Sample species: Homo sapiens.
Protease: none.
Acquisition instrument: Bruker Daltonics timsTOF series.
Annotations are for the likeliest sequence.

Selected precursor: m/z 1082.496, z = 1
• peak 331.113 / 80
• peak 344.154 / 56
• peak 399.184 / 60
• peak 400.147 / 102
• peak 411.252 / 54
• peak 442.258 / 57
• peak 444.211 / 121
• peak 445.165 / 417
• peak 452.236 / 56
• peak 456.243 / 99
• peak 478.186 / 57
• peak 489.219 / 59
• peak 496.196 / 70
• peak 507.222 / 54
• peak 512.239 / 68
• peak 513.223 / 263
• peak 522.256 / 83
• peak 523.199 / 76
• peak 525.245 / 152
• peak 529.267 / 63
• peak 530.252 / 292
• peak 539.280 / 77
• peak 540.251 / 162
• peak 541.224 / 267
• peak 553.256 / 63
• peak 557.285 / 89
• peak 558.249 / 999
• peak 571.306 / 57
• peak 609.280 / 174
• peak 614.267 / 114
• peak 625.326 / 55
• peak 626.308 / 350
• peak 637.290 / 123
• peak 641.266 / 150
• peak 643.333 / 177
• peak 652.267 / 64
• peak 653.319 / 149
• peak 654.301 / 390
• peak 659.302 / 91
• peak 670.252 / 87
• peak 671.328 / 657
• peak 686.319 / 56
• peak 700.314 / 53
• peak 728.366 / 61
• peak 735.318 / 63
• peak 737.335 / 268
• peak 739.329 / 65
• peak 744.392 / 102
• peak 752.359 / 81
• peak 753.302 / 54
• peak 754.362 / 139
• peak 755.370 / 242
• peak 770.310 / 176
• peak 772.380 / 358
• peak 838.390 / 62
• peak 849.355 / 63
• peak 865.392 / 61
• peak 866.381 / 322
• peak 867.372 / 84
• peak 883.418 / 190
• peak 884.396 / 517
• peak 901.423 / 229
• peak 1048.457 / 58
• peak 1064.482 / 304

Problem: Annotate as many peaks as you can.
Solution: b3 at 331.11, internal-NLLT at 442.26, internal-TDNL at 444.21, b4 at 445.17, internal-DNLL at 456.24, y4 at 525.25, a5 at 530.25, b5-H2O at 540.25, b5-NH3 at 541.22, b5 at 558.25, a6 at 643.33, b6-H2O at 653.32, b6-NH3 at 654.30, b6 at 671.33, a7 at 744.39, y6 at 752.36, b7-H2O at 754.36, b7-NH3 at 755.37, b7 at 772.38, b8-H2O at 883.42, b8-NH3 at 884.40, b8 at 901.42, precursor-H2O at 1064.48

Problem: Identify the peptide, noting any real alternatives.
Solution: NTDNLLTEY
ID confidence: 0.99

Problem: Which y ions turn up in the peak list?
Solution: y4 and y6.